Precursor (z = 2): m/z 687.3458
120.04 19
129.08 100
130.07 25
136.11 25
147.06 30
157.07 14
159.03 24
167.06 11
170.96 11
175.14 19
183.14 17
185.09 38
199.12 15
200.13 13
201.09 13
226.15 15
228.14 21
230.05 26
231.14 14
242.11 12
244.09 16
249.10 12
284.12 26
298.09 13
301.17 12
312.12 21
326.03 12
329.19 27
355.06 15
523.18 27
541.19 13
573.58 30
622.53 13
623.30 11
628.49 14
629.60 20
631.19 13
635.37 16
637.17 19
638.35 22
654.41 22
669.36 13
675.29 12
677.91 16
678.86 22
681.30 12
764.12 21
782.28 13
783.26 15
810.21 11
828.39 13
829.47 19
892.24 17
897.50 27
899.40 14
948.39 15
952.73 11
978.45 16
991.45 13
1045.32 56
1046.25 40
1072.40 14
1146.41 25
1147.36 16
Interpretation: KVTPGWEENWK - very strong
Modified residues: none; Elemental formula: C64H92N16O18; Calculated monoisotopic mass: 1372.6776 Da; Mass error: -0.4 ppm; Intensity explained: 35%; Cleavages seen: 5 of 10
Assignments:
147.06 y1
948.39 y7
1045.32 y8
523.18 y8^2+
1146.41 y9
228.14 b2
329.19 b3
669.36 b6
129.08 y1-H2O
312.12 b3-NH3
301.17 a3
899.40 a8
159.03 imm. W
1046.25 y8 isotope
1147.36 y9 isotope

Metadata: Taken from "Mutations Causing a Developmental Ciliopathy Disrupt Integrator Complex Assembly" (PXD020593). The study's record names Drosophila melanogaster and Homo sapiens. Sample conditions: strain: S2. The digestion used trypsin. These spectra were measured on Orbitrap Fusion. Fragment masses are of low resolution, good to about 0.5 m/z.